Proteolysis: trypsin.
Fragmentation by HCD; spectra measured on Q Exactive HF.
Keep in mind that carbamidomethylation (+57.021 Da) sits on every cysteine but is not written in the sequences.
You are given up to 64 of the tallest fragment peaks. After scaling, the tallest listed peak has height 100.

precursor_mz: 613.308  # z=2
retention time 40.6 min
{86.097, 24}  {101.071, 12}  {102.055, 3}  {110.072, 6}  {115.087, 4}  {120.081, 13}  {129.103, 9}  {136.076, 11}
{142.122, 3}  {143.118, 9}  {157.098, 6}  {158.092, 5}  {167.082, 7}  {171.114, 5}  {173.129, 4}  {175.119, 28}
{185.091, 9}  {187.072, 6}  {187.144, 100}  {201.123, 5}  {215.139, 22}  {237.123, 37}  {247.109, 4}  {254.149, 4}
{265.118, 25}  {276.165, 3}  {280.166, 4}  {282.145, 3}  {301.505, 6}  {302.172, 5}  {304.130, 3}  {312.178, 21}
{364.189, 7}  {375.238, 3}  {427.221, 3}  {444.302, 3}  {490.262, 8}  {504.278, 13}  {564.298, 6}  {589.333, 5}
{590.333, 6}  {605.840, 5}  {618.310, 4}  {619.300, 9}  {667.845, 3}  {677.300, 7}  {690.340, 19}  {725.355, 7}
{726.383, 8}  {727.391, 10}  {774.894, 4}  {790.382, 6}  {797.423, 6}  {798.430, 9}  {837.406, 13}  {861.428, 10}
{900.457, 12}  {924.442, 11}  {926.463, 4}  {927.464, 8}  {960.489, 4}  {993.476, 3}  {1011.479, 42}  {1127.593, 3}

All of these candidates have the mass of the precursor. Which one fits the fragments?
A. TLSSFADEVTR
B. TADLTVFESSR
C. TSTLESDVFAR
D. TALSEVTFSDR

The answer is TLSSFADEVTR, option A.

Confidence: very high
Peaks accounted for: imm L/I 86.097, imm E 102.055, imm F 120.081, y1-NH3 158.092, int(LS-CO) 173.129, y1 175.119, int(AD) 187.072, a2 187.144, int(LS) 201.123, b2 215.139, y2 276.165, b3 302.172, y3 375.238, y4 504.278, y5 619.300, y6 690.340, y7 837.406, y8 924.442, y9-H2O 993.476, y9 1011.479